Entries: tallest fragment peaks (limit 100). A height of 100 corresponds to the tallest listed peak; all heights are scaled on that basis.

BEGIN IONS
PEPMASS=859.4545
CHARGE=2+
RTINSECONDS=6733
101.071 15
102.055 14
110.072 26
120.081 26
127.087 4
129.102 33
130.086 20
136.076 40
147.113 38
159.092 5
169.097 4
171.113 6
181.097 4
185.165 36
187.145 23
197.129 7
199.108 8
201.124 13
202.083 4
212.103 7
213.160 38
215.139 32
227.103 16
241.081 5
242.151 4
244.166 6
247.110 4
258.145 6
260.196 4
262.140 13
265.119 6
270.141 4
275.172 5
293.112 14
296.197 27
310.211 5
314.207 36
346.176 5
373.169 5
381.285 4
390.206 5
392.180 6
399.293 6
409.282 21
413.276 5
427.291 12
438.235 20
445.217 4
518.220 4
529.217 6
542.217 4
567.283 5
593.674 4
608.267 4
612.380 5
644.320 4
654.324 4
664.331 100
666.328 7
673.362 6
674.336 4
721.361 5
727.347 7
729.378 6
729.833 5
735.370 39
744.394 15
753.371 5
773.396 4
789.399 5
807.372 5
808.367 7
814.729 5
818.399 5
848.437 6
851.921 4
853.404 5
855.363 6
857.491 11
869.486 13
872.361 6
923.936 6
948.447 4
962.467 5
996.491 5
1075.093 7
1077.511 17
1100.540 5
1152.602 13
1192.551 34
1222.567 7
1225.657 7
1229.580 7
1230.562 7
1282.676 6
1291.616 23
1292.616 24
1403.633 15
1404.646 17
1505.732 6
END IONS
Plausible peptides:
1) VLTLVDDNLAPEYQK (0.99)
Chemical formula: C77H124N18O26; Calculated mass: 1716.8934 Da; Share of listed intensity explained: 62%; Bonds covered: 12 of 14; Species: Homo sapiens; Stretches of unproven order: V1-L2, D7-N8
Peak labels: 147.11 = y1, 275.17 = y2, 438.24 = y3, 567.28 = y4, 664.33 = y5, 735.37 = y6, 848.44 = y7, 1077.51 = y9, 1192.55 = y10, 1291.62 = y11, 1505.73 = y13, 753.37 = y13^2+, 213.16 = b2, 314.21 = b3, 427.29 = b4, 129.10 = y1-18, 130.09 = y1-17, 258.15 = y2-17, 296.20 = b3-18, 409.28 = b4-18, 185.17 = a2, 169.10 = int(AP), 187.15 = int(LT-28), 197.13 = int(LT-18), 199.11 = int(PE-28), 215.14 = int(LT), 227.10 = int(PE), 265.12 = int(EY-28), 293.11 = int(EY), 101.07 = imm Q, 102.06 = imm E, 136.08 = imm Y, 1292.62 = y11 M+1

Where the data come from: This sample is of Homo sapiens origin. The sample: method: Q Exactive, LC-MS/MS. Frag. method: HCD.